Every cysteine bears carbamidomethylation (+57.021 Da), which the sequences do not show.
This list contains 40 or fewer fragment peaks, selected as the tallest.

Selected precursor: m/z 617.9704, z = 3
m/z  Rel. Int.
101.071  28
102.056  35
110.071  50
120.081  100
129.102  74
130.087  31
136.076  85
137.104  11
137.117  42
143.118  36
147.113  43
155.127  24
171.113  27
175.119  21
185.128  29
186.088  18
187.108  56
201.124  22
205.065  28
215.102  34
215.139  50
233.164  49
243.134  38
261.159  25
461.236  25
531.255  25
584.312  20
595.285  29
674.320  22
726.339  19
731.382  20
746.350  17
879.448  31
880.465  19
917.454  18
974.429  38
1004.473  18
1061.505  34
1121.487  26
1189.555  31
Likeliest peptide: LENCNYAVELGKN(deam)QAK
ID confidence: unlikely
Alternative assignments: LENCNYAVELGKNQ(deam)AK (unlikely)
These differ only in where the modification sits.
Fragment annotation for the first candidate: 147.113 y1 +K, 461.236 y4 +N(deam)QA, 243.134 b2 +LE, 129.102 y1-H2O, 130.087 y1-NH3, 201.124 y2-NH3, 215.139 a2, 101.071 imm Q, 102.056 imm E, 136.076 imm Y

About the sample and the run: The sample analysed here came from Homo sapiens. The sample: material: formalin-fixed paraffin-embedded tumor tissue; clinical group: diffuse large B-cell lymphoma; mixed: patient tumor and super-SILAC cell line standard; extract: tryptic peptides, strong anion exchange fractionation. Digestion of the proteins employed trypsin. Ions fragmented via HCD.